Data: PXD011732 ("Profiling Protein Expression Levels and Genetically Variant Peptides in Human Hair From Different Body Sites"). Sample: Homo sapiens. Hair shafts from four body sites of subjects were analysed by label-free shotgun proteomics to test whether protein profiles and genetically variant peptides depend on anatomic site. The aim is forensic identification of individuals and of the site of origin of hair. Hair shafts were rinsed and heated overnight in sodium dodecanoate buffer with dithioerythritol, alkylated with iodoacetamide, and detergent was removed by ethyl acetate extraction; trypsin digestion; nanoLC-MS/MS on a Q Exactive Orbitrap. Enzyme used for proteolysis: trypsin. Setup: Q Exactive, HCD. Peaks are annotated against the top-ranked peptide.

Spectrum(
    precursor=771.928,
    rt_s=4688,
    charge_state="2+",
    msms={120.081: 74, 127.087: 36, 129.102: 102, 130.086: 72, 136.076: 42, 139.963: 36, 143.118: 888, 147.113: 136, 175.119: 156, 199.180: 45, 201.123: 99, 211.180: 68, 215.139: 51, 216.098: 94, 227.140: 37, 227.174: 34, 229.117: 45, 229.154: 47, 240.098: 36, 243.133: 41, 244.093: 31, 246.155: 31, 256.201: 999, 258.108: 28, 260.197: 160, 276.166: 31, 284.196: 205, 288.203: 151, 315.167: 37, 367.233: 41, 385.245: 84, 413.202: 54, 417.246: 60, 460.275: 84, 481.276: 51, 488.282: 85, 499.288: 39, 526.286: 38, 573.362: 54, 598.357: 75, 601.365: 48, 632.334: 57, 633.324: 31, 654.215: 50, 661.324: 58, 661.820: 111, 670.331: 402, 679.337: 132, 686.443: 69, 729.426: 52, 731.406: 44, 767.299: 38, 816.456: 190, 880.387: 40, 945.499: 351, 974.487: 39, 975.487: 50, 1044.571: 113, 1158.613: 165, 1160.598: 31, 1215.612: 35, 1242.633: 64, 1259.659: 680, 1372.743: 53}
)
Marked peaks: y1 +R = 175.12, y2 +I = 288.20, y3 +E = 417.25, y4 +A = 488.28, y5 +L = 601.37, y6 +Q = 729.43, y7 +S = 816.46, y8 +E = 945.50, y9 +V = 1044.57, y10 +N = 1158.61, y11 +T = 1259.66, y12 +I = 1372.74, b2 +(+57.02)-LI = 284.20, b3 +T = 385.25, b4 +N = 499.29, b5 +V = 598.36, y11-NH3 = 1242.63, b3-H2O = 367.23, b4-H2O = 481.28, a1 = 143.12, a2 = 256.20, int(VE-CO) = 201.12, int(IT) = 215.14, int(TN) = 216.10, int(VE) = 229.12, int(EI) = 243.13, int(TNV) = 315.17
Peptide: (+57.02)-LITNVESQLAEIR
P(correct): 80%